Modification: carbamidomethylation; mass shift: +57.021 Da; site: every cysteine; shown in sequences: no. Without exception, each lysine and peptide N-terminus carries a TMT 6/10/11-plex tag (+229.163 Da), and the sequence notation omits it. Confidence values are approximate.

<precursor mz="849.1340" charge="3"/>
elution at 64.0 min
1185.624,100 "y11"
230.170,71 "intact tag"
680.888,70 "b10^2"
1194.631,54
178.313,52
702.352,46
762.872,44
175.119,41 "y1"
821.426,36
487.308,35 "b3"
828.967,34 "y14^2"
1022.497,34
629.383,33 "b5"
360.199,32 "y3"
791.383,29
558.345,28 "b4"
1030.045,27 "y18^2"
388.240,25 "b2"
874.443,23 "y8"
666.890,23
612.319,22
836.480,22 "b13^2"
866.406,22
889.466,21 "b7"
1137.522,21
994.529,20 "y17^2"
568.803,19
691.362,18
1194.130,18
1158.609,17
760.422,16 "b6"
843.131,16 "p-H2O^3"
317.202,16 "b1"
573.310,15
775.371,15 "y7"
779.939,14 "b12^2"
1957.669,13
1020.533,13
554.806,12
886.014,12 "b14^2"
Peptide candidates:
#1 SAVAAMEGGKPTIVTNAEGQR	almost certain, 99%
Calculated monoisotopic mass: 2544.3736 Da
Share of listed intensity explained: 57%
Backbone bonds with an ion: 13 of 20
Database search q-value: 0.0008
Cleavage: one end was not made by the enzyme
Order not fixed by the main ion series: G8-K10, P11-T12, T15-E18, G19-Q20

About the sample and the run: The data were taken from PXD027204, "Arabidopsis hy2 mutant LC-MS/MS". Sample from Arabidopsis thaliana. Experimental condition: strain: Col-4; material: seedlings; genotype: wild type; medium: half-strength Murashige and Skoog, 1% sucrose, agar; fraction: 5. Proteins were proteolysed with trypsin. Instrument = Orbitrap Fusion Lumos; fragmentation = HCD.